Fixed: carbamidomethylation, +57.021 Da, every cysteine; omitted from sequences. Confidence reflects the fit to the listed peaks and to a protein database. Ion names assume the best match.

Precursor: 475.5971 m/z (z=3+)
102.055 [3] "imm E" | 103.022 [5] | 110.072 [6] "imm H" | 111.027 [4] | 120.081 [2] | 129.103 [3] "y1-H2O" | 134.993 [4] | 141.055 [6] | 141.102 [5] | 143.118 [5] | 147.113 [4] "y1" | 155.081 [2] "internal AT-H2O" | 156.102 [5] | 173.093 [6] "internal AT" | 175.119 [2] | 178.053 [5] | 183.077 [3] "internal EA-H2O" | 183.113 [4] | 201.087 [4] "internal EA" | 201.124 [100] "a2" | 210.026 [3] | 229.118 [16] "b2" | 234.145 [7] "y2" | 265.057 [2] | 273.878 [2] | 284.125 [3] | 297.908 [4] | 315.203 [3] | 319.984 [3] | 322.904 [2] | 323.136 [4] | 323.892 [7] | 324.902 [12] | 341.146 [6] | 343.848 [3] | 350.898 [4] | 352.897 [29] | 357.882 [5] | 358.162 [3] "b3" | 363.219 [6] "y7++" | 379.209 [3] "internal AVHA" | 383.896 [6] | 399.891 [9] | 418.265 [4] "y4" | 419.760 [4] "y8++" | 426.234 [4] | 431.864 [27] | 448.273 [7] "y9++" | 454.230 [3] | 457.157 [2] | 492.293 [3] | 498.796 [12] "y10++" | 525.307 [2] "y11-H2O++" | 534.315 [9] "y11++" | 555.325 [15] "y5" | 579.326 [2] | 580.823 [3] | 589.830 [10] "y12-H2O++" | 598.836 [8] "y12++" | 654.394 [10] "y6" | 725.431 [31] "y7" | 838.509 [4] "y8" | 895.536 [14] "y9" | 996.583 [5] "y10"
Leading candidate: DIEATGIAVHALSK
Confidence: almost certain
PTMs: none | Elemental formula: C62H105N17O21 | Calculated mass: 1423.7671 Da | Share of listed intensity explained: 61% | Cleavages seen: 11 of 13 | Species: Homo sapiens | Neutral mass: 1423.769 Da | Residues whose order the peaks leave open: D1-I2, A11-L12

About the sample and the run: Sample species: Homo sapiens. The sample: strain: U2OS; material: cells; method: Q Exactive HF; fraction: F3. The proteins had been digested by trypsin. Ion dissociation was performed by HCD.